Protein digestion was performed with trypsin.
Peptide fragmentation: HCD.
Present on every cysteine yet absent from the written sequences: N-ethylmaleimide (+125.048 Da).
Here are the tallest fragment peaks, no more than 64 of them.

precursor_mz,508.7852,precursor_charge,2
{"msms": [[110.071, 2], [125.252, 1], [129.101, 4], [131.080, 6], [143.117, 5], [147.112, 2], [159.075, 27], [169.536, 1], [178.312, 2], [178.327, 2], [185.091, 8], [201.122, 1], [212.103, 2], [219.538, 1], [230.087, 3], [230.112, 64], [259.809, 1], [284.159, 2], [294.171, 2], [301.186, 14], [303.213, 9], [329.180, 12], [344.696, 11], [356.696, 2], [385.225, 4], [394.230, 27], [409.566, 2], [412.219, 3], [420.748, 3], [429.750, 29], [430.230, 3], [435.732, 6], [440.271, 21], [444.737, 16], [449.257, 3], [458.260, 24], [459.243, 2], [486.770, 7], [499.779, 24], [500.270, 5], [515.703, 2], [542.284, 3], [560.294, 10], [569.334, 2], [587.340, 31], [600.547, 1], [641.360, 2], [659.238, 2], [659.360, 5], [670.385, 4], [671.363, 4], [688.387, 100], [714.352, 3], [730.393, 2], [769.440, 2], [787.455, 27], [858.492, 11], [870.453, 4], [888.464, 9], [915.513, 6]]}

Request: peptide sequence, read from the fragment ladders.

In neutral form, the 2+ precursor at m/z 508.7852 has a mass of 1015.556 Da.

From a start of water plus a proton (19.018), the y ions read from the C-terminal end:
y1 147.112: +128.094 = K
y2 303.213: +156.101 = R
y3 440.271: +137.058 = H
y4 587.340: +147.069 = F
y5 688.387: +101.047 = T
y6 787.455: +99.068 = V
y7 858.492: +71.037 = A
y8 915.513: +57.021 = G
Intact peptide (MH+) less the final y ion: 101.05 = T

Reading the b ions from the N-terminus, with a proton (1.007) as the start:
b2 159.075: +158.068 = maybe A + S, or G + T; order not shown
b3 230.112: +71.037 = A
b4 329.180: +99.068 = V
b5 430.230: +101.050 = T
b7 714.352: +284.122 = maybe F + H; order not shown
b8 870.453: +156.101 = R
The last b ion falls 128.10 short of MH+ minus water, which corresponds to K

The peptide matched here is TGAVTFHRK; its mass is calculated as 1015.556 Da.

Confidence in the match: 99%
Fragment annotation:
y1+	147.112
y2+	303.213
y3+	440.271
y4+	587.340
y4++	294.171
y5+	688.387
y5++	344.696
y6+	787.455
y6++	394.230
y7+	858.492
y7++	429.750
y8+	915.513
y8++	458.260
b2+	159.075
b3+	230.112
b4+	329.180
b5+	430.230
b7+	714.352
b8+	870.453
b8++	435.732
y1-H2O+	129.101
y5-NH3+	671.363
y6-H2O+	769.440
y6-H2O++	385.225
y7-H2O++	420.748
y8-H2O++	449.257
b3-H2O+	212.103
b5-H2O+	412.219
a2+	131.080
a4+	301.186
parent-H2O++	499.779
parent-NH3++	500.270
int(VT)	201.122
int(TFHR)	542.284
imm H	110.071